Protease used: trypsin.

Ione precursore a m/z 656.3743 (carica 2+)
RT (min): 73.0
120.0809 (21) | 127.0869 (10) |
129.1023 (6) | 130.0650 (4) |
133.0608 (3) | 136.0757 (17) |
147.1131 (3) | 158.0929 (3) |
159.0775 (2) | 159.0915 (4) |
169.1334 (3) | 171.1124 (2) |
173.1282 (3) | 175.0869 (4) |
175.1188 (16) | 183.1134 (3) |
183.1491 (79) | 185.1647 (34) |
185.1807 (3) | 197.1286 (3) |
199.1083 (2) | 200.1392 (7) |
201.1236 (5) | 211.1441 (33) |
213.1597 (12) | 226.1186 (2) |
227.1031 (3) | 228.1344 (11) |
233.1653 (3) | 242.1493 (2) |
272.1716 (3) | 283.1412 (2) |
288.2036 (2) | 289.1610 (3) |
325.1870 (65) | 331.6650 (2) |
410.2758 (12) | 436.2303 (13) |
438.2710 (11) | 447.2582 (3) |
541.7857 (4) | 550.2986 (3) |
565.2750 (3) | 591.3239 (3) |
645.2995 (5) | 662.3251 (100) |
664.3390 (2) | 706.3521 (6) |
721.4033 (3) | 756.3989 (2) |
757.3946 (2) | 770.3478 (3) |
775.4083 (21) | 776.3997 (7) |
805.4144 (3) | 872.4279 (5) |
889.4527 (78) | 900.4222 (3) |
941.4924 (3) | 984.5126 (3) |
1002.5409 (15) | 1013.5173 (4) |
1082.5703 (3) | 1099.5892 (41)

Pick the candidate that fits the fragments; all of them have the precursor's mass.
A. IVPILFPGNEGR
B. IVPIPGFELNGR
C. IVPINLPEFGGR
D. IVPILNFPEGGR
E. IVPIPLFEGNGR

Option: C; peptide: IVPINLPEFGGR.

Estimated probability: 0.99
Interpreted peaks: 662.3251 is y6; 183.1491 is internal PI-CO; 889.4527 is y8; 325.1870 is internal PIN; 1099.5892 is y10; 185.1647 is a2; 211.1441 is internal PI; 120.0809 is imm F; 775.4083 is y7; 175.1188 is y1; 1002.5409 is y9; 436.2303 is y4; 213.1597 is b2; 438.2710 is internal PINL; 228.1344 is internal IN; 200.1392 is internal IN-CO; 645.2995 is y6-NH3; 872.4279 is y8-NH3; 541.7857 is y10-NH3²⁺; 289.1610 is y3; 591.3239 is y11-NH3²⁺; 158.0929 is y1-NH3; 227.1031 is internal PE; 565.2750 is y5; 550.2986 is y10²⁺; 197.1286 is internal VP; 169.1334 is internal VP-CO; 1082.5703 is y10-NH3; 199.1083 is internal PE-CO; 757.3946 is y7-H2O; 331.6650 is y6²⁺